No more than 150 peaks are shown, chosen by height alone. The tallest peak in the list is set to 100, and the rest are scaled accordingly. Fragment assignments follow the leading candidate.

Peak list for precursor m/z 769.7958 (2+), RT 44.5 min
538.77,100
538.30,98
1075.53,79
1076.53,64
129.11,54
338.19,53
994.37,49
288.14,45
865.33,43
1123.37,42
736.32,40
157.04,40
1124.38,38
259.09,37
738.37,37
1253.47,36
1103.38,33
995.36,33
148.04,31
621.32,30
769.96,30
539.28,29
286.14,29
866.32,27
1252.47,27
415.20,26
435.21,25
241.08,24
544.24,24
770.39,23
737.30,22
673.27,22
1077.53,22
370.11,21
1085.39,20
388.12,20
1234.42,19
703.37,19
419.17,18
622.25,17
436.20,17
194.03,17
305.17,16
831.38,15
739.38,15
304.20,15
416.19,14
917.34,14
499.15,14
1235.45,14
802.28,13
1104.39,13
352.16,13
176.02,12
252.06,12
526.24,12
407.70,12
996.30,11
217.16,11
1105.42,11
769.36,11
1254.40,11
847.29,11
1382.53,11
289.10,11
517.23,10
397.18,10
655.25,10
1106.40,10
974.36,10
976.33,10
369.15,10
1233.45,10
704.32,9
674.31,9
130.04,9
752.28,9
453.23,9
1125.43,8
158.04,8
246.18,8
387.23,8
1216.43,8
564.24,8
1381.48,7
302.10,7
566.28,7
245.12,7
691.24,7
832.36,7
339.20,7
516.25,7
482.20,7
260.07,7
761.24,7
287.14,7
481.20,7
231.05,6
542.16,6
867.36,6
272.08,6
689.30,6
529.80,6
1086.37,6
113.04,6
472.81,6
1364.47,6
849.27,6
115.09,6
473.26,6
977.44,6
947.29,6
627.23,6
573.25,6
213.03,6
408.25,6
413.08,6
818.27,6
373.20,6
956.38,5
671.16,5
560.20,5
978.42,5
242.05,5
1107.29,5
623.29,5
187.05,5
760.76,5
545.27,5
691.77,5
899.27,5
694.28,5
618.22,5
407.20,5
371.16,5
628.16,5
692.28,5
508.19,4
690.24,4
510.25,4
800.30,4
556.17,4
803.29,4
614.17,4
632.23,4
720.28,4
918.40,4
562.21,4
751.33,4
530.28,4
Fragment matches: 148.04: y1 +E, 304.20: y2 +R, 435.21: y3 +M, 564.24: y4 +E, 621.32: y5 +G, 736.32: y6 +D, 865.33: y7 +E, 994.37: y8 +E, 1123.37: y9 +E, 562.21: y9²⁺, 1252.47: y10 +E, 1381.48: y11 +E, 691.24: y11²⁺, 157.04: b2 +GV, 286.14: b3 +E, 415.20: b4 +E, 544.24: b5 +E, 673.27: b6 +E, 802.28: b7 +E, 917.34: b8 +D, 974.36: b9 +G, 1103.38: b10 +E, 1234.42: b11 +M, 847.29: y7-H2O, 976.33: y8-H2O, 1364.47: y11-NH3, 397.18: b4-H2O, 526.24: b5-H2O, 655.25: b6-H2O, 899.27: b8-H2O, 956.38: b9-H2O, 1085.39: b10-H2O, 1216.43: b11-H2O, 129.11: a2, 387.23: a4, 516.25: a5, 545.27: b5 iso1, 674.31: b6 iso1, 737.30: y6 iso1, 803.29: b7 iso1, 866.32: y7 iso1, 918.40: b8 iso1, 995.36: y8 iso1, 1086.37: b10-H2O iso1, 1104.39: b10 iso1
Sequences that fit:
* GVEEEEEDGEMRE isolated at M+1 (confidence 65%)
* GVEEEEEDGEMR[Deamidated]E (confidence 20%)
Either deamidation, or the instrument picked a heavier isotope.
Source protein: Small nuclear ribonucleoprotein F (SNRPF, P62306); Location: 74-86; Taxon: Homo sapiens; Observed mass: 1537.577 Da (M+1 peak)

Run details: Sample: Homo sapiens. Enzyme used for proteolysis: trypsin. The mass spectrometer used was Orbitrap Fusion Lumos, with HCD as the fragmentation method. Fragment tolerance: 0.5 m/z.